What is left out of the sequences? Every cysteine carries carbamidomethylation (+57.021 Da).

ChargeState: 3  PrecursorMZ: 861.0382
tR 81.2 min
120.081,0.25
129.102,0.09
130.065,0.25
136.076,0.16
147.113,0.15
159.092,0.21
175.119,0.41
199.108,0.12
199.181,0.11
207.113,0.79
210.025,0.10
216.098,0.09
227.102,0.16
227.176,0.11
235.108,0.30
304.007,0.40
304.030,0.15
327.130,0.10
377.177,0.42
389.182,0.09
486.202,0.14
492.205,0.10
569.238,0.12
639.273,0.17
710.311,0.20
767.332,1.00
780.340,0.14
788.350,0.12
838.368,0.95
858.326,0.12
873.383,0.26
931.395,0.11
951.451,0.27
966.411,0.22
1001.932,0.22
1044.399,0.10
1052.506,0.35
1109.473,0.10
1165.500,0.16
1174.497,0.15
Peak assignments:
* 175.119 = y1 +R
* 377.177 = y3 +SD
* 492.205 = y4 +D
* 639.273 = y5 +F
* 710.311 = y6 +A
* 767.332 = y7 +G
* 838.368 = y8 +A
* 951.451 = y9 +L
* 1052.506 = y10 +T
* 780.340 = y14 2+
* 873.383 = y15 2+ +W
* 966.411 = y17 2+ +AD
* 1001.932 = y18 2+ +A
* 1109.473 = y20 2+ +NT
* 235.108 = b2 +SF
* 207.113 = a2
* 216.098 = int. NT
* 120.081 = imm(F)
* 159.092 = imm(W)
Assignment: SFENTAADWPEMQTLAGAFDSDR with a sodium ion in place of a proton (+21.982 Da); the site is not settled
Probability: 90%
Protein match: NACHT, LRR and PYD domains-containing protein 5 (NLRP5, P59047); Observed mass: 2580.093 Da

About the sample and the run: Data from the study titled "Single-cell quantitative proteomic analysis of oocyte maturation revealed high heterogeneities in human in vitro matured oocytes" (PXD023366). The sample analysed here came from Homo sapiens. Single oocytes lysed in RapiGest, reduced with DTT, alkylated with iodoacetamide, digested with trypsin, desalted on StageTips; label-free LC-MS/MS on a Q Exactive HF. Protease for the digest: trypsin. Acquired on Q Exactive HF with HCD.